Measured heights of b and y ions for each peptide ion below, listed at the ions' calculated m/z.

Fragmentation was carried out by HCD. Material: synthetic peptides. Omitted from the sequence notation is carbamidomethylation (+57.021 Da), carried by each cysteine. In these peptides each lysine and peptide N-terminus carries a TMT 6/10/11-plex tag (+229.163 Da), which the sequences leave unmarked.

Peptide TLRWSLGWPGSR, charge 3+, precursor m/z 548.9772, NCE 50
1043.620[130] = b7 | 986.598[40] = b6 | 873.514[40] = b5 | 859.442[190] = y8 | 772.410[160] = y7 |
659.326[330] = y6 | 615.353[20] = b8++ | 602.305[100] = y5 | 522.314[220] = b7++ | 493.803[50] = b6++ |
444.302[400] = b2 | 437.261[120] = b5++ | 416.225[920] = y4 | 393.745[40] = b4++ | 331.218[710] = b1 |
319.172[220] = y3 | 300.705[190] = b3++ | 262.151[110] = y2 | 208.616[60] = y4++ | 175.119[1000] = y1

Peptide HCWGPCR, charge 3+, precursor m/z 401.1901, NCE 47
675.303[70] = y5 | 527.260[100] = b2 | 489.224[590] = y4 | 432.202[240] = y3 | 367.229[1000] = b1 |
335.150[330] = y2 | 216.605[80] = y3++ | 184.118[290] = b1++ | 175.119[850] = y1 | 168.078[20] = y2++

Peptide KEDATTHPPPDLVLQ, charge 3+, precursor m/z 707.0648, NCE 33
1241.689[170] = b7 | 1104.630[70] = b6 | 1003.582[10] = b5 | 987.059[60] = b14++ | 930.517[190] = b13++ |
902.535[10] = b4 | 880.983[150] = b12++ | 878.498[100] = y8 | 831.498[40] = b3 | 824.441[160] = b11++ |
781.445[30] = y7 | 718.401[10] = b9++ | 684.393[10] = y6 | 669.875[70] = b8++ | 621.348[1000] = b7++ |
552.819[190] = b6++ | 502.295[40] = b5++ | 416.252[140] = b3++ | 359.229[20] = y3 | 358.739[20] = b2++ |
294.218[20] = b1++ | 260.160[370] = y2 | 147.076[470] = y1

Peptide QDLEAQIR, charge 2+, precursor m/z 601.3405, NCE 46
914.478[60] = b6 | 844.452[80] = y7 | 786.419[210] = b5 | 729.425[350] = y6 | 715.382[710] = b4 |
616.341[60] = y5 | 586.340[390] = b3 | 487.299[380] = y4 | 473.256[1000] = b2 | 416.262[50] = y3 |
358.229[210] = b1 | 288.203[110] = y2 | 175.119[710] = y1